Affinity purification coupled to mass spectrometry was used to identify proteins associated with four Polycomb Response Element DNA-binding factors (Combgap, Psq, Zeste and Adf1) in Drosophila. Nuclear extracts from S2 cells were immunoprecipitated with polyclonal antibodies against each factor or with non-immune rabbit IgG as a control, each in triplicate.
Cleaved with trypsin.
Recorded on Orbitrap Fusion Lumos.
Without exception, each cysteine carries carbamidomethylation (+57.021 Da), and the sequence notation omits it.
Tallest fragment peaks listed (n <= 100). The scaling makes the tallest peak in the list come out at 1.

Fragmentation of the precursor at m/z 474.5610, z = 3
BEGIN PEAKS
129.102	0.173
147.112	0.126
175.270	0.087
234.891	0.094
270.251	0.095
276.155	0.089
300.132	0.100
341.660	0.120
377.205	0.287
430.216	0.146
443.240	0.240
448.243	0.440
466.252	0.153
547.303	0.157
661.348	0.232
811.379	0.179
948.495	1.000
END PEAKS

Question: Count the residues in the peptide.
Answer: 12 residues.

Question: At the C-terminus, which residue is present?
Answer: K (lysine).

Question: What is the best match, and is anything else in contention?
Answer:
* ARM[+15.9949]EQENVATEK [0.99]

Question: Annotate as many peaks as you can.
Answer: y1-H2O 129.102, y1 147.112, y2 276.155, y3 377.205, y4 448.243, y5 547.303, y6 661.348

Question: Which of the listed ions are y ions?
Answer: y1, y2, y3, y4, y5 and y6.

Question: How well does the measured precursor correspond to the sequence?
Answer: The theoretical m/z is 474.5612, which gives an error of -0.3 ppm.

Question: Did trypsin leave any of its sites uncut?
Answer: Missed cleavages: 1; C-terminal to R2.

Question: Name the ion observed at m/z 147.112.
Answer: Assignment for m/z 147.112: y1, i.e. the last residue (K), charge 1+.